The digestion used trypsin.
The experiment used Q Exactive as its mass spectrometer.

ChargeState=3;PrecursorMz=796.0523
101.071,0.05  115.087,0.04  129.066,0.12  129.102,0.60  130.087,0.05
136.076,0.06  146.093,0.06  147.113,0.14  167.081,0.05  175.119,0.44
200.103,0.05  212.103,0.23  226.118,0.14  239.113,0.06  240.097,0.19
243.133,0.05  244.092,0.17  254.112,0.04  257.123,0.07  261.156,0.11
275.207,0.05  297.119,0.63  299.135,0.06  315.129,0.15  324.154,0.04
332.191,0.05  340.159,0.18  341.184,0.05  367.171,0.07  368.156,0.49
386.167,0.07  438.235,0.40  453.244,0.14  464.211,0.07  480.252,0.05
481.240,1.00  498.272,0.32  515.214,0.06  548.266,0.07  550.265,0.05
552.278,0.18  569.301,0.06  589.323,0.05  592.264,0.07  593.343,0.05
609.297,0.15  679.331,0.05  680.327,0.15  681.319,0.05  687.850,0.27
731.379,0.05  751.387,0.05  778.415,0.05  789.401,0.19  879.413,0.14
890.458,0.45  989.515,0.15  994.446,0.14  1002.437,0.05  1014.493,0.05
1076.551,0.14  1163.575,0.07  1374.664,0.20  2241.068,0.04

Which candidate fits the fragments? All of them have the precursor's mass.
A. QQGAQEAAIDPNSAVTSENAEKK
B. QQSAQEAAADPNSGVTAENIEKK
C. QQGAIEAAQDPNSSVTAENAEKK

C, QQGAIEAAQDPNSSVTAENAEKK. Matched b and y ion counts: 8 for A, 4 for B and 12 for C.

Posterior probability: 99%
Peak annotations: 101.071 is a1; 129.066 is internal GA; 129.102 is y1-18; 130.087 is y1-17; 147.113 is y1; 200.103 is internal AQ; 212.103 is internal PN; 239.113 is b2-18; 240.097 is b2-17; 243.133 is internal IE; 244.092 is internal QD; 257.123 is b2; 275.207 is y2; 297.119 is b3-17; 299.135 is internal PNS; 315.129 is internal AQD; 367.171 is b4-18; 368.156 is b4-17; 386.167 is internal AAQD; 480.252 is b5-18; 481.240 is b5-17; 498.272 is b5; 589.323 is y5; 609.297 is b6-18; 679.331 is y13-17^2+; 680.327 is b7-18; 681.319 is b7-17; 687.850 is y13^2+; 751.387 is b8-18; 789.401 is y7; 879.413 is b9-18; 890.458 is y8; 989.515 is y9; 994.446 is b10-18; 1076.551 is y10; 1163.575 is y11; 1374.664 is y13; 2241.068 is y22-17